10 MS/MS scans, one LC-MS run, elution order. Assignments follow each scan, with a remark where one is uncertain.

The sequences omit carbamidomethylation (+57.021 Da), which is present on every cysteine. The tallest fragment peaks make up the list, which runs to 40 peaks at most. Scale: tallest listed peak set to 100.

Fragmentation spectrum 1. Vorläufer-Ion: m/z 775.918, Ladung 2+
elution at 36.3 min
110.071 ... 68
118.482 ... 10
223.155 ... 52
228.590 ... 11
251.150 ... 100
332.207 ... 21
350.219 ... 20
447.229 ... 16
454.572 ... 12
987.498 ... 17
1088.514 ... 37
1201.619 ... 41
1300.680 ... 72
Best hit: HLVLTGPASIDSGQR [probable]
Modified residues: none; Intensity explained: 93%; Protein: Flagellar hook-associated protein 1 (flgK, A0AAJ5VCY2); Residues: 248-262
Peak annotations: 110.071 (immonium H); 223.155 (a2); 251.150 (b2); 332.207 (b3-H2O); 350.219 (b3); 447.229 (y4); 987.498 (y10); 1088.514 (y11); 1201.619 (y12); 1300.680 (y13)

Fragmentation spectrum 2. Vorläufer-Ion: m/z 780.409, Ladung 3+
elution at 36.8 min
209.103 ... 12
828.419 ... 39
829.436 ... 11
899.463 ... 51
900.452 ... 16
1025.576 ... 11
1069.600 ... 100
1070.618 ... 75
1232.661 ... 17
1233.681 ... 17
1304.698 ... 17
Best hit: RALAEATDAHAYPQTVGTPTLR [possible]
Peak annotations: 209.103 (int AH); 828.419 (b8); 899.463 (b9); 1069.600 (y10); 1232.661 (y11)

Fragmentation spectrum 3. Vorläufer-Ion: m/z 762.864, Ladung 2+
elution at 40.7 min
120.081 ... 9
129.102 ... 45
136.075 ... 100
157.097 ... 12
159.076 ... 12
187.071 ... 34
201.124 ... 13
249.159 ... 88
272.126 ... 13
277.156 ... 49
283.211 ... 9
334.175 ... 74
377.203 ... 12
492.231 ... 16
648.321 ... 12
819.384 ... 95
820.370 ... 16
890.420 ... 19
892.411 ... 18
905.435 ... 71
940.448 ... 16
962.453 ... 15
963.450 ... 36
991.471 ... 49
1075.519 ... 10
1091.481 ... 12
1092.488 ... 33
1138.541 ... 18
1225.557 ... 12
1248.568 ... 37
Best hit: GELSFTAPASESGSGK [probable]
Modified residues: none; Intensity explained: 31%
Peak annotations: 120.081 (immonium F); 129.102 (y1-H2O); 159.076 (a2); 187.071 (b2); 819.384 (y9); 890.420 (y10); 991.471 (y11); 1138.541 (y12); 1225.557 (y13)
Probable second peptide in the scan: LYGVEAAGDGVDTEK (2+), giving 277.156 (b2); 334.175 (b3); 377.203 (y3); 492.231 (y4); 648.321 (y6); 820.370 (y8); 1091.481 (y11); 1248.568 (b13)

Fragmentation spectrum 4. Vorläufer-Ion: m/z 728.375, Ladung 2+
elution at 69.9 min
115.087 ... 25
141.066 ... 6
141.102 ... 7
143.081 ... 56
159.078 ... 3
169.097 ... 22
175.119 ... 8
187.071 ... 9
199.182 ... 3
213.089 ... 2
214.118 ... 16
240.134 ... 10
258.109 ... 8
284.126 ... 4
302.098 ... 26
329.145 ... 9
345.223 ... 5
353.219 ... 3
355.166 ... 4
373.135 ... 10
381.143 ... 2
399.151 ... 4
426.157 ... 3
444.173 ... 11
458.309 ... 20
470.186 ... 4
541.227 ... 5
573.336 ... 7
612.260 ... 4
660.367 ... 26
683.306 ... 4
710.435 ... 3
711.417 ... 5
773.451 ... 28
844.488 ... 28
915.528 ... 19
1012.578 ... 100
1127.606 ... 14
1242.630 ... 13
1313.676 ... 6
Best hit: AAADDPAALSDLGLR [confident]
Modified residues: none; Intensity explained: 94%
Peak annotations: 115.087 (a2); 141.102 (int PA-CO); 143.081 (b2); 159.078 (int AD-CO); 169.097 (int PA); 175.119 (y1); 187.071 (int AD); 213.089 (int DP); 214.118 (b3); 240.134 (int PAA); 258.109 (int AAD); 284.126 (int DPA); 302.098 (int ADD); 329.145 (b4); 345.223 (y3); 353.219 (int PAAL); 373.135 (int AADD); 399.151 (int ADDP); 444.173 (b5); 458.309 (y4); 541.227 (b6); 573.336 (y5); 612.260 (b7); 660.367 (y6); 683.306 (b8); 773.451 (y7); 844.488 (y8); 915.528 (y9); 1012.578 (y10); 1127.606 (y11); 1242.630 (y12); 1313.676 (y13)

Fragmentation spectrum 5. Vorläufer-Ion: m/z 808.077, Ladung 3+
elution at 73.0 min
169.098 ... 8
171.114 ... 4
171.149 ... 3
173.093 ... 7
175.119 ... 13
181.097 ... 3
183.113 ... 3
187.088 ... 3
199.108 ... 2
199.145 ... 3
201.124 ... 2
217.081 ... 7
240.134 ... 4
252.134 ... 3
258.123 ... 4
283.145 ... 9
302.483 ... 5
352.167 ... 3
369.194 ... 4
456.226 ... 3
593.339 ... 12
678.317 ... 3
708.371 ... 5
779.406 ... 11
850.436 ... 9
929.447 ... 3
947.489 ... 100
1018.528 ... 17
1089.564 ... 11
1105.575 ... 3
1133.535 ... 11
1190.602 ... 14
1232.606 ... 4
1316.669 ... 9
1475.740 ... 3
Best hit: GVEHGPTPTAWVTAAPAADFTAVR [probable]
Modified residues: none; Intensity explained: 83%
Peak annotations: 169.098 (int AP); 171.114 (int AV); 173.093 (int TA); 175.119 (y1); 181.097 (int PT-H2O); 183.113 (int VT-H2O); 199.108 (int PT); 201.124 (int VT); 240.134 (int AAP); 258.123 (int AW); 456.226 (int PTAW); 593.339 (y5); 678.317 (b7); 708.371 (y6); 779.406 (y7); 850.436 (y8); 929.447 (b10-H2O); 947.489 (y9); 1018.528 (y10); 1089.564 (y11); 1133.535 (b11); 1190.602 (y12); 1232.606 (b12); 1475.740 (b15)

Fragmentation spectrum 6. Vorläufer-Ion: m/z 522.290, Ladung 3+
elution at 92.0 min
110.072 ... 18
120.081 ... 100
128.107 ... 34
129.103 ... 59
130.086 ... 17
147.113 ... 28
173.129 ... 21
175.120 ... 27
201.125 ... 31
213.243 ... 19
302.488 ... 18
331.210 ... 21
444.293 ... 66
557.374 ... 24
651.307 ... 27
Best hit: DLGHDIPM[+15.9949]LLLVGR [probable]
Modified residues: oxidation on M8; Intensity explained: 42%; Protein: Lysophospholipase (NMQ05_15855, A0ACD4BC47); Residues: 208-221
Peak annotations: 110.072 (immonium H); 175.120 (y1); 201.125 (a2); 331.210 (y3); 444.293 (y4); 557.374 (y5); 651.307 (b6)

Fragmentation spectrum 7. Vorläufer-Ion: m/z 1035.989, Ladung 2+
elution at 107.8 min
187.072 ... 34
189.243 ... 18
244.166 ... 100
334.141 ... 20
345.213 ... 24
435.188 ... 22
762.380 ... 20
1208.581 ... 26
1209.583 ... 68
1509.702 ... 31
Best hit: DAFTQSNVAMMLSGSWTPK [probable]
Modified residues: none; Intensity explained: 68%
Peak annotations: 187.072 (b2); 244.166 (y2); 334.141 (b3); 345.213 (y3); 435.188 (b4); 762.380 (y7); 1208.581 (y11)

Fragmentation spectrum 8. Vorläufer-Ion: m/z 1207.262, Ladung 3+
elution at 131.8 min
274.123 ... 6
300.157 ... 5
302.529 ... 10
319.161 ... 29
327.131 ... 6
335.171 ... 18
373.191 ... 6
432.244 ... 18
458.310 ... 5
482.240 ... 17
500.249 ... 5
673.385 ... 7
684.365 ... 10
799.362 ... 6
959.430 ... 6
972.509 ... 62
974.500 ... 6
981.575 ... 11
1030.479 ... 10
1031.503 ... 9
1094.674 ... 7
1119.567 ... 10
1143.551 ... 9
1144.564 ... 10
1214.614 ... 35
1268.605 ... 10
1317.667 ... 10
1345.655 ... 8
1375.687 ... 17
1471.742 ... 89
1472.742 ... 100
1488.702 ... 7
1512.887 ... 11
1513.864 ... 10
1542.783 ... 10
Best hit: APQFTEDQILAMAAFVQSEAPGPTFPSDQILDGK [probable]
Modified residues: none; Intensity explained: 70%
Peak annotations: 274.123 (int AMA); 319.161 (y3); 432.244 (y4); 500.249 (int PGPTF); 673.385 (y6); 972.509 (y9); 1030.479 (b9); 1119.567 (y10); 1143.551 (b10); 1144.564 (b10+i); 1214.614 (b11); 1317.667 (y12); 1345.655 (b12); 1471.742 (y14); 1472.742 (y14+i); 1542.783 (y15)

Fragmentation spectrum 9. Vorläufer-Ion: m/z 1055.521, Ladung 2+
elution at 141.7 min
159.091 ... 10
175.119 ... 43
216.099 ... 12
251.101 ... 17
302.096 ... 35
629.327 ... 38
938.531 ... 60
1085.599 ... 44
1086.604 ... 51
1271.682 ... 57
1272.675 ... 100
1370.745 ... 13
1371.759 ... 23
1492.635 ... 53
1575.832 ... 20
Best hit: DADYAGFVWFPVLPELDR [probable]
Modified residues: none; Intensity explained: 61%
Peak annotations: 159.091 (immonium W); 175.119 (y1); 302.096 (b3); 629.327 (y5); 938.531 (y8); 1085.599 (y9); 1086.604 (y9+i); 1271.682 (y10); 1370.745 (y11)

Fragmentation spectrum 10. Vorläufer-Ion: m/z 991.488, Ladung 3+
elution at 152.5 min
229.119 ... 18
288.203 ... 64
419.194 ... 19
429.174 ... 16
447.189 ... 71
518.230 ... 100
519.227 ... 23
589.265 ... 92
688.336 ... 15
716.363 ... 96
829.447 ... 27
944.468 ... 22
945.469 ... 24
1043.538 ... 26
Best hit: [-17.0265]-QTSFAAVEVIPLMEEATEVDIPESDIR [probable]
Modified residues: cyclisation to pyroglutamate on the N-terminus; Intensity explained: 96%
Peak annotations: 229.119 (int VE); 288.203 (y2); 419.194 (a4); 429.174 (b4-H2O); 447.189 (b4); 518.230 (b5); 589.265 (b6); 688.336 (b7); 716.363 (y6); 829.447 (y7); 944.468 (y8); 945.469 (y8+i); 1043.538 (y9)

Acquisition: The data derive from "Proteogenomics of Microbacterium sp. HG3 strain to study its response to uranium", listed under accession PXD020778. Sampled organism(s): Microbacterium sp. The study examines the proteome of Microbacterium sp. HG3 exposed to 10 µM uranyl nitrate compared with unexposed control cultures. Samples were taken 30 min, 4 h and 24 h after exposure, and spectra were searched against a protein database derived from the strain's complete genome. Protein cleavage by trypsin. Measurements were performed with Q Exactive HF as the instrument.